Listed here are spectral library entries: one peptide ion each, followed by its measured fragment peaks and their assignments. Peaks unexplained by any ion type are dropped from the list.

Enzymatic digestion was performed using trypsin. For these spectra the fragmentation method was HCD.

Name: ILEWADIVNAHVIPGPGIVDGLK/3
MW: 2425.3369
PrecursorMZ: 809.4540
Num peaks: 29
110.072 144 Imm-H
129.103 179 y1-H2O+
130.087 98 y1-NH3+
147.114 212 y1+
159.092 230 Imm-W
183.150 80 internal IP-CO
199.182 906 a2+
211.145 110 internal IP
215.140 69 internal LE-CO
227.176 613 b2+
243.135 120 internal LE
317.220 163 y3+
356.220 173 b3+
373.151 113 internal WAD
422.216 85 internal VNAH
432.246 85 y4+
531.317 104 y5+
798.478 146 y8+
806.440 54 b15-NH3++
855.505 112 y9+
934.534 100 y10-H2O+
943.032 69 y19++
943.539 114 y19++ M+1
952.551 999 y10+
1036.078 64 y20++
1065.637 241 y11+
1100.599 63 y21++
1164.711 95 y12+
1301.768 98 y13+
Confidence in the match: 0.99

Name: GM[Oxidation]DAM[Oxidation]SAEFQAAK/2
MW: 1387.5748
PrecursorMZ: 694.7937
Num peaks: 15
120.081 130 Imm-F
129.103 999 y1-H2O+
130.087 271 y1-NH3+
141.066 105 b2-CH4SO+
147.114 560 y1+
205.065 138 b2+
218.151 92 y2+
271.178 90 y3-H2O+
289.187 105 y3+
320.091 185 b3+
338.183 114 y6-H2O++
564.312 125 y5+
851.432 215 y8+
934.458 140 y9-CH4SO+
998.446 181 y9+
Confidence in the match: 0.99